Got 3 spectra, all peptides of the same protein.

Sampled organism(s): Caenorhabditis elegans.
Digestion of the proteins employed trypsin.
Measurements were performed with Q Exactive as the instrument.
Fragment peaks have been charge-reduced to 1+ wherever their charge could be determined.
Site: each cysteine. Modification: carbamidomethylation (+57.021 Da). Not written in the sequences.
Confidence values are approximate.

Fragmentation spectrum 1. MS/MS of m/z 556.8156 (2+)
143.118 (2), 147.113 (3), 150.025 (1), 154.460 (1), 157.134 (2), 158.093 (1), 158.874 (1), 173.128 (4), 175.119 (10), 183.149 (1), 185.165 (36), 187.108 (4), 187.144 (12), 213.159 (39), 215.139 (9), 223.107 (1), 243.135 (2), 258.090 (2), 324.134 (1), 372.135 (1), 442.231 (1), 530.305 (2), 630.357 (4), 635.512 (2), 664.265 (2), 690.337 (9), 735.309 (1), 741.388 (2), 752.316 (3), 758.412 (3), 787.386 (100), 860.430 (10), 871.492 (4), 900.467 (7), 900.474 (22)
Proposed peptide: IVLPCNLQR
Certainty: 99%
Alternative assignments: n/a
Fragment assignments: {"y1-NH3": 158.093, "y1": 175.119, "a2": 185.165, "b2": 213.159, "int. PC": 258.090, "int. PCN": 372.135, "y7-NH3 2+": 442.231, "y4": 530.305, "y5": 690.337, "y6": 787.386, "y7": 900.474}

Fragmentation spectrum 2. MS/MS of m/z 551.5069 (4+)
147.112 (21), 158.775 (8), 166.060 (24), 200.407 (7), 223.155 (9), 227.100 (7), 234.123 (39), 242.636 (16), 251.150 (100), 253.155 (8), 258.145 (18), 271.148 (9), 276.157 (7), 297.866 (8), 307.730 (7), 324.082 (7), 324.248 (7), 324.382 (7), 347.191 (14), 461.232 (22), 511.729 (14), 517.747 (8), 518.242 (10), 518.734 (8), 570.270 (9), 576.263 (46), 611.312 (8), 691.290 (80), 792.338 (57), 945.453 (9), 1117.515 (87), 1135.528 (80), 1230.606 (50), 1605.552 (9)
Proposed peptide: IHGGFGNDVHTIYTDDNAEK
Certainty: 99%
Alternative assignments: n/a
Fragment assignments: {"y1": 147.112, "a2": 223.155, "b2": 251.150, "y2-H2O": 258.145, "y2": 276.157, "y3": 347.191, "y4": 461.232, "b10 2+": 517.747, "y5": 576.263, "y6": 691.290, "y7": 792.338, "b11-H2O": 1117.515, "b11": 1135.528, "b12-H2O": 1230.606}

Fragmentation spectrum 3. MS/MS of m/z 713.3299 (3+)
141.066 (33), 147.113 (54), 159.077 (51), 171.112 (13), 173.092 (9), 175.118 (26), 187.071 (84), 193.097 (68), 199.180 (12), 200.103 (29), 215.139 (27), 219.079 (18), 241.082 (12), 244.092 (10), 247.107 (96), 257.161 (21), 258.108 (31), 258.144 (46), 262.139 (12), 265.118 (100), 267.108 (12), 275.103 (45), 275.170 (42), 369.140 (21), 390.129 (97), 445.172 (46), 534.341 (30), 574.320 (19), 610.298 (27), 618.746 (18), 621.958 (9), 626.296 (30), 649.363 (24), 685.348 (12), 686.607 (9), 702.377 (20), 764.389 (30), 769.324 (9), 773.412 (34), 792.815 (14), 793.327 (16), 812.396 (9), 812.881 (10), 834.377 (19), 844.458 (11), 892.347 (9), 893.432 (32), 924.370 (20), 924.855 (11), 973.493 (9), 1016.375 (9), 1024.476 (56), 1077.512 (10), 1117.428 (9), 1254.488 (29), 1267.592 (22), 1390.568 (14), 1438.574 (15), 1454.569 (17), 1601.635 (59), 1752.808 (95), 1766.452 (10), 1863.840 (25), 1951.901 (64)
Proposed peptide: GEAQEEQVDKMEDDVFLR
Certainty: 99%
Alternative assignments: n/a
Fragment assignments: {"a2": 159.077, "y1": 175.118, "b2": 187.071, "b3": 258.108, "b4-NH3": 369.140, "y4": 534.341, "y5": 649.363, "y6": 764.389, "y13 2+": 812.396, "y7": 893.432, "y8": 1024.476, "y10": 1267.592, "y14": 1752.808, "y15-NH3": 1863.840, "y16": 1951.901}

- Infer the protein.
  DNA-directed RNA polymerase II subunit RPB1 (ama-1, P16356).